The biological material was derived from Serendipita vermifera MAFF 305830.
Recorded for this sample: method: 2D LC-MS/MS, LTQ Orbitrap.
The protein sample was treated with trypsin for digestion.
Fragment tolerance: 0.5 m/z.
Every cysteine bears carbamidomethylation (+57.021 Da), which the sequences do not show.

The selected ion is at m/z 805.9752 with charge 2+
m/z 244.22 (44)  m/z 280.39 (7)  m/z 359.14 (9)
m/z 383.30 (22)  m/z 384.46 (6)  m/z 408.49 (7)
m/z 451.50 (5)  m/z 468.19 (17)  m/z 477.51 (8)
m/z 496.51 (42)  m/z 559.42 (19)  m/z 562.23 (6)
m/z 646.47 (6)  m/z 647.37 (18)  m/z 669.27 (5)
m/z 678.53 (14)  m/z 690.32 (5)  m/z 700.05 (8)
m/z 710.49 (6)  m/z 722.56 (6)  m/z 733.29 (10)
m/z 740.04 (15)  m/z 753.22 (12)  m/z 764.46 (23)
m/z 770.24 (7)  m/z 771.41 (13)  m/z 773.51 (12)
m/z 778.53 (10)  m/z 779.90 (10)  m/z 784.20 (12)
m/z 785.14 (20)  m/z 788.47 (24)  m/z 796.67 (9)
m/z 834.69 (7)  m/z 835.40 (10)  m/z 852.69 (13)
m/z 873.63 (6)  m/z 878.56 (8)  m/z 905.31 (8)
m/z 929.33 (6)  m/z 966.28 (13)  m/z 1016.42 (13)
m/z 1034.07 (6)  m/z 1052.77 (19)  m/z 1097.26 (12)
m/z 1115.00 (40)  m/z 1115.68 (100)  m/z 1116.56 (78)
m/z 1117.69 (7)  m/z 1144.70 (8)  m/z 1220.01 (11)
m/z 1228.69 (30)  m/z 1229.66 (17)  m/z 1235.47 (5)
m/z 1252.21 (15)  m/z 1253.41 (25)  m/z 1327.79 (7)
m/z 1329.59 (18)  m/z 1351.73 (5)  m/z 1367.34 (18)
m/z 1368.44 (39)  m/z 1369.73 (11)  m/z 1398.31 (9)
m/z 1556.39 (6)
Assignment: IVAVIPLATSSSLDPK [99%]
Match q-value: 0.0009 | From protein: Autophagy-related protein 27 (M408DRAFT_327659, A0A0C3B3P5) | Position in protein: 58-73 | Neutral mass: 1609.936 Da
Fragment matches: 244.22 is y(2), 359.14 is y(3), 383.30 is b(4), 384.46 is b(4) isotope, 496.51 is b(5), 559.42 is y(5), 646.47 is y(6), 678.53 is a(7), 700.05 is y(14)++, 733.29 is y(7), 878.56 is b(9), 1052.77 is b(11), 1115.68 is y(11), 1116.56 is y(11) isotope, 1228.69 is y(12), 1229.66 is y(12) isotope, 1327.79 is y(13)